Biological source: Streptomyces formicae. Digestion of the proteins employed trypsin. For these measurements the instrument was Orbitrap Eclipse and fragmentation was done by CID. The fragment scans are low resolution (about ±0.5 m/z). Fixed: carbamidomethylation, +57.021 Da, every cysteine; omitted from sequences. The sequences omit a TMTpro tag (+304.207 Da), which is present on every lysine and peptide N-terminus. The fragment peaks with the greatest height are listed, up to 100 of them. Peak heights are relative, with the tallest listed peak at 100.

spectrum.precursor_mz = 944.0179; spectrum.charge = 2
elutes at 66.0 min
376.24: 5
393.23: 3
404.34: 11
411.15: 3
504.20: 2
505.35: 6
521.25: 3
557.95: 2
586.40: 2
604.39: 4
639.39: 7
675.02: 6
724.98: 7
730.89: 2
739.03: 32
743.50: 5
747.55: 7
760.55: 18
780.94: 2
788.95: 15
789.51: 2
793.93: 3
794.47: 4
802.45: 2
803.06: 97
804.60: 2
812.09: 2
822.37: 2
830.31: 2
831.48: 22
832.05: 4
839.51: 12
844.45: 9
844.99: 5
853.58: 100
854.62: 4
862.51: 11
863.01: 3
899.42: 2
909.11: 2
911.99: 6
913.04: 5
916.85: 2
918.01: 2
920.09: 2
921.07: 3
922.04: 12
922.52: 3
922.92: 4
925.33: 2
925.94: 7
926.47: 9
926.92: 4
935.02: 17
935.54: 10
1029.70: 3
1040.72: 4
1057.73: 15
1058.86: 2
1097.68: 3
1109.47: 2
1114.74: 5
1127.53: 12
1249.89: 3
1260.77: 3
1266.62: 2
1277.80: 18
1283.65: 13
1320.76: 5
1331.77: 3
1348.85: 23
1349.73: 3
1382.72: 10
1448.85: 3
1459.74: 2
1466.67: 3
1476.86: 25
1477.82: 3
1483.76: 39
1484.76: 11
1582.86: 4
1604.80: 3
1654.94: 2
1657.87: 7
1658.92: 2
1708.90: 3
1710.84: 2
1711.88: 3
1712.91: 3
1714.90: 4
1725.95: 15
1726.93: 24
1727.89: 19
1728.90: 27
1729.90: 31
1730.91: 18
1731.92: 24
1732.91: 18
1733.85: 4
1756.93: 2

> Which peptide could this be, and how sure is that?
1. VTVRPSIGYAQQTY - 99%

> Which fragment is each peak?
* 376.24 = a1
* 393.23 = y3-H2O
* 404.34 = b1
* 411.15 = y3
* 505.35 = b2
* 521.25 = y4-H2O
* 586.40 = b3-H2O
* 604.39 = b3
* 739.03 = b11^2
* 743.50 = b4-NH3
* 760.55 = b4
* 803.06 = b12^2
* 839.51 = b5-H2O
* 853.58 = b13^2
* 926.47 = y8-NH3 or b6-H2O
* 935.02 = p-H2O^2
* 1029.70 = a7
* 1040.72 = b7-NH3
* 1057.73 = b7
* 1058.86 = b7 13C
* 1097.68 = b8-NH3
* 1114.74 = b8
* 1127.53 = y10
* 1260.77 = b9-NH3
* 1266.62 = y11-NH3
* 1277.80 = b9
* 1283.65 = y11
* 1331.77 = b10-NH3
* 1348.85 = b10
* 1349.73 = b10 13C
* 1382.72 = y12
* 1448.85 = a11
* 1466.67 = y13-NH3
* 1476.86 = b11
* 1477.82 = b11 13C
* 1483.76 = y13
* 1484.76 = y13 13C
* 1604.80 = b12

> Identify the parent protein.
Serine protease (KY5_7358c, A0A291QLI5), residues 258 to 271.